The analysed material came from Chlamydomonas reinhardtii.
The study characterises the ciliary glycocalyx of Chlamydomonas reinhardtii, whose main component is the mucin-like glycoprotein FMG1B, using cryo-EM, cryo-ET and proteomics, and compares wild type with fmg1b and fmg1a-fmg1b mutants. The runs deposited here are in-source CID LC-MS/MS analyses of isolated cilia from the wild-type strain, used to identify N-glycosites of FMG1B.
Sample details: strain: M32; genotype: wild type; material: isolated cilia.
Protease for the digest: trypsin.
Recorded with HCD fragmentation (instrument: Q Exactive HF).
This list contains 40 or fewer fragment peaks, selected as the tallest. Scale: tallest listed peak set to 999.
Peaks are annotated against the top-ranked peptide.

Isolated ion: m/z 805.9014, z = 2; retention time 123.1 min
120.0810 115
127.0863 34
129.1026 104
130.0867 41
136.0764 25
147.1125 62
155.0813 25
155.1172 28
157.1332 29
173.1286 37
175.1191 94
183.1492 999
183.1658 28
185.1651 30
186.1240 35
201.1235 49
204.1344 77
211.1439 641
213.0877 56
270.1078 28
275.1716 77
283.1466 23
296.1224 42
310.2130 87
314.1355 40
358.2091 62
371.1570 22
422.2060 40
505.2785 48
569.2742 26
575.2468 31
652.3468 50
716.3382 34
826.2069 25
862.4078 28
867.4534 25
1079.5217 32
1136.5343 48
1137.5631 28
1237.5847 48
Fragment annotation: immonium F at 120.0810, internal GP-CO at 127.0863, y1-H2O at 129.1026, y1-NH3 at 130.0867, y1 at 147.1125, internal GP at 155.0813, internal VT-CO at 173.1286, a2 at 183.1492, y2-H2O at 186.1240, internal VT at 201.1235, y2 at 204.1344, b2 at 211.1439, internal PD at 213.0877, internal GPD at 270.1078, y3 at 275.1716, internal PDT-H2O at 296.1224, b3 at 310.2130, internal PDT at 314.1355, y4-CH4SO at 358.2091, internal TGPD at 371.1570, y4 at 422.2060, y5-CH4SO at 505.2785, y5 at 569.2742, internal PDTNF at 575.2468, y6-CH4SO at 652.3468, y6 at 716.3382, y11-CH4SO at 1136.5343, y12-CH4SO at 1237.5847
Proposed peptides:
1. PIVTGPDTNFFM(ox)AGK | 0.99
Formula: C73H111N17O22S; Precursor error: +4.5 ppm; Explained intensity: 88%; Cleavages seen: 8 of 14; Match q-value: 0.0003; Neutral mass: 1609.788 Da; Stretches of unproven order: P1-I2, T4-N9